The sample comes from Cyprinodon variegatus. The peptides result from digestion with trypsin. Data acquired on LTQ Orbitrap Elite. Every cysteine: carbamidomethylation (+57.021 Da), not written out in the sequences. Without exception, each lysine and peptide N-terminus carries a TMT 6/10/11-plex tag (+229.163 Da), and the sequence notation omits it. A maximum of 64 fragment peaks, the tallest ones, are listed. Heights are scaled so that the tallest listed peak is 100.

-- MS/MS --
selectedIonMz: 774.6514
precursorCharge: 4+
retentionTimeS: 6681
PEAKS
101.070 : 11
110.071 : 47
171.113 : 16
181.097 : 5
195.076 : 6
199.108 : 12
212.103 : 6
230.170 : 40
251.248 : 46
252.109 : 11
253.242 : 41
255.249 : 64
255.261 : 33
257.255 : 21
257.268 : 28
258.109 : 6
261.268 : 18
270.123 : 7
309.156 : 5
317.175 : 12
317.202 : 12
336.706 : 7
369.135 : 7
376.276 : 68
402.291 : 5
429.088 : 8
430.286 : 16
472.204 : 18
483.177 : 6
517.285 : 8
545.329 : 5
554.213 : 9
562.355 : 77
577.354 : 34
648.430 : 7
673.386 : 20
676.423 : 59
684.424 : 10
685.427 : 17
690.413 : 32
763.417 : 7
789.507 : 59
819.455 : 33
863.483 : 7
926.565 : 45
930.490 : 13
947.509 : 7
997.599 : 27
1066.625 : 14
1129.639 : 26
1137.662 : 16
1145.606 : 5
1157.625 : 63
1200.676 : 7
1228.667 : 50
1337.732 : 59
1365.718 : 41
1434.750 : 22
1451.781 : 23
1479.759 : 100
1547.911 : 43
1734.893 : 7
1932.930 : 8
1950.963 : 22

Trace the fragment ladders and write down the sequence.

The 4+ precursor at m/z 774.6514 corresponds to a neutral mass of 3094.576 Da.

The y ions, taken from the C-terminus, build up from water plus a proton (19.018):
y1 376.276: +357.258 = K(+229.16)
y2 562.355: +186.079 = W
y3 690.413: +128.058 = Q
y4 819.455: +129.042 = E
y5 947.509: +128.054 = Q
y7 1145.606: +198.097 = maybe P + T; order not shown
Remaining mass between the last y ion and MH+: 1949.98 = residues not identified by this step

Take a proton (1.007) as the start and read the b series from the N-terminus:
b1 317.202: +316.195 = S with the terminal +229.16
b2 430.286: +113.084 = L/I
b3 577.354: +147.068 = F
b4 676.423: +99.069 = V
b5 789.507: +113.084 = L/I
b6 926.565: +137.058 = H
b7 997.599: +71.034 = A
b8 1157.625: +160.026 = C(+57.02)
b9 1228.667: +71.042 = A
b10 1365.718: +137.051 = H
b11 1479.759: +114.041 = N
b 1734.893: +255.134 = residues not identified by this step
b 1950.963: +216.070 = maybe D + T, or E + S; order not shown

Combined: SLFVLHACAHN(255.134 Da)(216.070 Da)(198.097 Da)QEQWK. These steps give only the mass of each gap. L stands for leucine or isoleucine, which have the same mass.

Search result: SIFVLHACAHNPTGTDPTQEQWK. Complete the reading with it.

255.134 = PTG (calculated 255.122)
216.070 = TD (calculated 216.075)
198.097 = PT (calculated 198.100)
Calculated mass 3094.570 Da; observed 3094.576 Da.

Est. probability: 99%
Explained peaks: imm. Q 101.070, imm. H 110.071, internal PT-CO 171.113, internal PT-H2O 181.097, internal PT 199.108, internal NP 212.103, whole tag 230.170, internal HN 252.109, internal QE 258.109, b1 317.202, internal HAC 369.135, y1 376.276, a2 402.291, b2 430.286, internal PTGTD 472.204, internal CAHN 483.177, y2-NH3 545.329, y2 562.355, b3 577.354, a4 648.430, y3-NH3 673.386, b4 676.423, y3 690.413, b5 789.507, y4 819.455, b6 926.565, y5-NH3 930.490, y5 947.509, b7 997.599, a8 1129.639, y7 1145.606, b8 1157.625, a9 1200.676, b9 1228.667, a10 1337.732, b10 1365.718, a11 1451.781, b11 1479.759, b14 1734.893, b16 1950.963